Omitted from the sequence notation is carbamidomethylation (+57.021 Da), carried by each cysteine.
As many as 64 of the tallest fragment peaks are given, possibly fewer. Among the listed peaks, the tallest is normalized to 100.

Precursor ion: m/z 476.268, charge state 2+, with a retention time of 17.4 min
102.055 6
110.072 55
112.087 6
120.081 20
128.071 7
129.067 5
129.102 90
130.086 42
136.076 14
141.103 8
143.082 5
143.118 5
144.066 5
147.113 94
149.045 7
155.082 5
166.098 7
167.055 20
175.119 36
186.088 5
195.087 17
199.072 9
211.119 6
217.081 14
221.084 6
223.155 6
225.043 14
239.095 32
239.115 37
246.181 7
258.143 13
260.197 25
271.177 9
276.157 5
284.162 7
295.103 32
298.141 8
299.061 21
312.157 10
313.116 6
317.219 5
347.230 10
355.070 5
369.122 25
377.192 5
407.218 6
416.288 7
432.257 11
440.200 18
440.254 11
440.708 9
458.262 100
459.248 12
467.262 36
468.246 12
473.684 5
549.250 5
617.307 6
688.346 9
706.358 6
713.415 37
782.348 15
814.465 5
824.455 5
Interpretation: HTPAEVAVK
Conf.: confident, 99%
PTMs: none; Theoretical neutral mass: 950.5185 Da; Explained intensity: 43%; Observed mass: 950.521 Da; Stretches of unproven order: P3-E5
What each peak is: 102.055 (imm(E)), 110.072 (imm(H)), 129.102 (y1-H2O), 130.086 (y1-NH3), 147.113 (y1), 211.119 (a2), 239.115 (b2), 246.181 (y2), 298.141 (int(PAE)), 317.219 (y3), 416.288 (y4), 467.262 (precursor-H2O²⁺), 468.246 (int(PAEVA)), 617.307 (b6-H2O), 688.346 (b7-H2O), 706.358 (b7), 713.415 (y7), 814.465 (y8)

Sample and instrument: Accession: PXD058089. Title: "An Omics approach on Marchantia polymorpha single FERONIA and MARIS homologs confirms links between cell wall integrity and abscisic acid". Sample origin: Marchantia polymorpha. Recorded for this sample: run type: fraction series; material: thallus with rhizoids; pooled conditions: Tak-1, Tak-2, Mpfer-1, Mpmri-1; extract: strong cation exchange fractionation; fraction: SCX fraction 8. enzyme=trypsin. Fragmentation was carried out by HCD, with Q Exactive Plus as the instrument.